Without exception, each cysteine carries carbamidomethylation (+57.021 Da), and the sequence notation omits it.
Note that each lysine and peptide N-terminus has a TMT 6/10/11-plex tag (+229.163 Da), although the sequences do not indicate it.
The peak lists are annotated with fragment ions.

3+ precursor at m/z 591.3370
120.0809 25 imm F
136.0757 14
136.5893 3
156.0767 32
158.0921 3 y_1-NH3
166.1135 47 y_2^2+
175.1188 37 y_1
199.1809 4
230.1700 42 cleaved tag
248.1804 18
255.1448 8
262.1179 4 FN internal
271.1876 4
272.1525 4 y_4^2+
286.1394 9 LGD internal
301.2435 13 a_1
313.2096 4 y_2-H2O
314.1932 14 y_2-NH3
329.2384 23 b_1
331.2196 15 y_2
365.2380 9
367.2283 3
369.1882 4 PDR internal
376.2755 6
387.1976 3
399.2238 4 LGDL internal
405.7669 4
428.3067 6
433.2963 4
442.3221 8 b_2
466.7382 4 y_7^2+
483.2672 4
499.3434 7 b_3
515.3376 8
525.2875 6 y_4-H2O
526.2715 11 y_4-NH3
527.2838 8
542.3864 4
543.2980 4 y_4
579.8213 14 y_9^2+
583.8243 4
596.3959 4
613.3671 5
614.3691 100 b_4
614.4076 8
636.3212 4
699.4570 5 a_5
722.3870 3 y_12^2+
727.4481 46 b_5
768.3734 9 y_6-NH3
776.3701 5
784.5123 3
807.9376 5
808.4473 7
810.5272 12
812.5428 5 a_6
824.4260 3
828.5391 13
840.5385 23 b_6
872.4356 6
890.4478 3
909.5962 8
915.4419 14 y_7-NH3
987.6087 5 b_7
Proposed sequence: VLGDLIFNQPDRR, 0.99
Modifications: only the fixed ones | Molecular formula: C76[13C]4H131N22[15N]O22 | Theoretical neutral mass: 1770.9944 Da | Precursor error: -2.9 ppm | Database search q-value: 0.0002 | Source protein: Dephospho-CoA kinase domain-containing protein (DCAKD, Q8WVC6) | Organism: Homo sapiens | Neutral mass: 1770.989 Da | Stretches of unproven order: N8-Q9, P10-D11

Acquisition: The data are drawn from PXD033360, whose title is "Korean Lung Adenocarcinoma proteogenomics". Biological source: Homo sapiens. The sample: material: lung tissue; clinical group: never-smoker lung adenocarcinoma without EGFR or ALK alteration; extract: tryptic peptides, high-pH reversed-phase fraction, global proteome; fraction: 21. Proteolysis: trypsin. MS2 spectra: HCD, acquired on Q Exactive.